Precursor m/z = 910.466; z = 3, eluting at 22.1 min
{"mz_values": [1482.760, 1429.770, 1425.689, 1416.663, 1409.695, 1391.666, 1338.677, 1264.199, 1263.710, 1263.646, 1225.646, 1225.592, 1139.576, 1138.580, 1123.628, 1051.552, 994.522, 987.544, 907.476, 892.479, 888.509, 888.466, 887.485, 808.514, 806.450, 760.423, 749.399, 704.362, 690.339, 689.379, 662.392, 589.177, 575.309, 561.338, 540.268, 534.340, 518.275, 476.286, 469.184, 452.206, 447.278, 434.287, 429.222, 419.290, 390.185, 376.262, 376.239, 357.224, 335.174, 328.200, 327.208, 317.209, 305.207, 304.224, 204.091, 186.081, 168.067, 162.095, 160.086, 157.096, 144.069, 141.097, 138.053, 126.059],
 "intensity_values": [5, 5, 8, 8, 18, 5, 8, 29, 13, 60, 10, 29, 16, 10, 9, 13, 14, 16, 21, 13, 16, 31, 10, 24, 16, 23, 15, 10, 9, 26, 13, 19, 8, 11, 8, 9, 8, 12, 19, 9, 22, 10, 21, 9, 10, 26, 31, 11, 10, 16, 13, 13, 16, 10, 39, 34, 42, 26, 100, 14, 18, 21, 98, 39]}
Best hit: (+304.21)-AAGGAGAQVGGSISSGSSASSVTVTR, carrying O-linked sugar of composition HexNAc1 (+203.079 Da) at an undetermined site, probable, 90%
Labelled peaks:
- HexNAc fragment, 138.053
- HexNAc-2H2O, 168.067
- HexNAc, 204.091
- y3-18, 357.224
- a2, 419.290
- b2, 447.278
- y4, 476.286
- b4, 561.338
- y6, 662.392
- b6, 689.379
- y15-18(2+), 704.362
- b7, 760.423
- y9, 907.476
- b9, 987.544
- y10, 994.522
- y11, 1051.552
- y12, 1138.580
- y13, 1225.592
- Y0(2+), 1263.646
- y14, 1338.677
- y16, 1482.760

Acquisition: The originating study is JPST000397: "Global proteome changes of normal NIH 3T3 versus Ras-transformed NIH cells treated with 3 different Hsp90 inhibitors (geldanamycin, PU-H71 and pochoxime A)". organism=Mus musculus. The digesting enzyme was trypsin. The measurements were made on TripleTOF 5600.